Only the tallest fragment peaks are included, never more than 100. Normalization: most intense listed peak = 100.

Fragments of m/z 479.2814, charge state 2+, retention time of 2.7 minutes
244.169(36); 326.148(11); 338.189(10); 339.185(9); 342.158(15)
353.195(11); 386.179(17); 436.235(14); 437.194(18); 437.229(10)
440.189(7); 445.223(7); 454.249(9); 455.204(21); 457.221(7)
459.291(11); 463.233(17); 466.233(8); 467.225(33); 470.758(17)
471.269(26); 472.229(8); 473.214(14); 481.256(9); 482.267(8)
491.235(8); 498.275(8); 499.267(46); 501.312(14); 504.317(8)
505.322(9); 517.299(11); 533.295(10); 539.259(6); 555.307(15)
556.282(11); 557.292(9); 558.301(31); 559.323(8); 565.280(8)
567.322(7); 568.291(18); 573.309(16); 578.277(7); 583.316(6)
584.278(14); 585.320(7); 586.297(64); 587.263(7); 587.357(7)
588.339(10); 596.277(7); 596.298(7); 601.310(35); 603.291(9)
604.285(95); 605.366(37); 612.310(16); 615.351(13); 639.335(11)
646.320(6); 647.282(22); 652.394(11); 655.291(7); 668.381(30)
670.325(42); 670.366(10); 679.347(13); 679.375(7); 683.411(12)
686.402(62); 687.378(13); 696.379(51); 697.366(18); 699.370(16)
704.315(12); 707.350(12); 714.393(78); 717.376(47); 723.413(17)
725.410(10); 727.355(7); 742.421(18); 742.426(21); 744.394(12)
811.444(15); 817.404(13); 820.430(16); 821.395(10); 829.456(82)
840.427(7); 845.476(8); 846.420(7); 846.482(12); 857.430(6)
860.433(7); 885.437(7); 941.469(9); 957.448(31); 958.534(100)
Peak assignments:
  244.169 y(2)
  504.317 y(4)
  605.366 y(5)
  742.426 y(6)
  829.456 y(7)
  353.195 b(3)
  454.249 b(4)
  601.310 b(5)
  714.393 b(6)
  811.444 b(7)
  587.357 y(5)-H2O
  588.339 y(5)-NH3
  725.410 y(6)-NH3
  436.235 b(4)-H2O
  584.278 b(5)-NH3
  696.379 b(6)-H2O
  697.366 b(6)-NH3
  686.402 a(6)
  470.758 precursor-NH3^2+
  326.148 internal SHT
  386.179 internal HTF
  473.214 internal SHTF
  499.267 internal HTFL
Peptide call: KSHTFLPK
Est. probability: 0.99
Formula: C45H72N12O11 | Intensity explained: 34% | Cleavages seen: 7 of 7 | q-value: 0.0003 | Protein's organism: Homo sapiens | Precursor neutral mass: 956.548 Da

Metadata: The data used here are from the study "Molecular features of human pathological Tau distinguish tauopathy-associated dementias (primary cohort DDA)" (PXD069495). The sample material stems from Homo sapiens. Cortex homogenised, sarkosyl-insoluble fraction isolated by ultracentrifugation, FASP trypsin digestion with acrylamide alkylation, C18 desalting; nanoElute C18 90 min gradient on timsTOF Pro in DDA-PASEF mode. Experimental condition: material: cerebral cortex; clinical group: chronic traumatic encephalopathy; extract: sarkosyl-insoluble fraction. Cleaved with trypsin. Source instrument: timsTOF Pro.